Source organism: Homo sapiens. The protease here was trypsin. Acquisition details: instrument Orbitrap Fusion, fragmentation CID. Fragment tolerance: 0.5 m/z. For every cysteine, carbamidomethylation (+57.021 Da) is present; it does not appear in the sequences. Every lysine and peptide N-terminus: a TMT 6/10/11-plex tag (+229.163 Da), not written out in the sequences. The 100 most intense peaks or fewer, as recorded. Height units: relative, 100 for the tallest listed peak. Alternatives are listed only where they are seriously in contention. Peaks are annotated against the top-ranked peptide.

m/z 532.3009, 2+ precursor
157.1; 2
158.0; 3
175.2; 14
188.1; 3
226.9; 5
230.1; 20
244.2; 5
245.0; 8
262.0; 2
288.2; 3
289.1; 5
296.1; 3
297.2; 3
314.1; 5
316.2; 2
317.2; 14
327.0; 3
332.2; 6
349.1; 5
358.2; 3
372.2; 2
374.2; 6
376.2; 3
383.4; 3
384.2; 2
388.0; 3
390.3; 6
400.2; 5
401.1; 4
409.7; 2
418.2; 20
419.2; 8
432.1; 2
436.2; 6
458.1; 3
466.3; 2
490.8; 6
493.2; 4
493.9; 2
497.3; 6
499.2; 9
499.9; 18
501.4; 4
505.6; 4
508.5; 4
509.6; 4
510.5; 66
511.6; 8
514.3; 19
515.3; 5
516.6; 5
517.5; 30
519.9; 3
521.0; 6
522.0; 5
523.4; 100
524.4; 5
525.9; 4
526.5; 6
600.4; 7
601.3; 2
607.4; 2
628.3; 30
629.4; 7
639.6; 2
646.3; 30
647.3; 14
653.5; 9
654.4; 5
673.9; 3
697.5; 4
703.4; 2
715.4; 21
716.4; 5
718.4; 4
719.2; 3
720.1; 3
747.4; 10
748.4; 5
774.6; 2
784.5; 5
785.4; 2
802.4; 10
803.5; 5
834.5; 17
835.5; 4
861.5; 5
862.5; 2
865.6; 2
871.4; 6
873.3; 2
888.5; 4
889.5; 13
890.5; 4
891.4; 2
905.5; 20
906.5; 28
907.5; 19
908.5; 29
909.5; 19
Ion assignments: 157.1 y1-H2O+, 175.2 y1+, 244.2 y2-H2O+, 317.2 b1+, 332.2 y3-NH3+, 390.3 a2+, 400.2 b2-H2O+, 418.2 b2+, 436.2 y4+, 497.3 b3-H2O+, 523.4 p-H2O++, 628.3 b4+, 646.3 y6+, 647.3 y6+ iso1, 715.4 b5+, 716.4 b5+ iso1, 747.4 y7+, 748.4 y7+ iso1, 784.5 b6-H2O+, 785.4 b6-H2O+ iso1, 802.4 b6+, 803.5 b6+ iso1, 889.5 b7+, 890.5 b7+ iso1
Top candidate: STPISSSR
Conf.: 0.99
Modifications: only the fixed ones | Chemical formula: C41[13C]4H79N12[15N]O16 | Calculated mass: 1062.5872 Da | Explained intensity: 38% | Protein match: 5'-3' exoribonuclease 1 (XRN1, Q8IZH2) | Position in protein: 1682-1689 | Taxon: Homo sapiens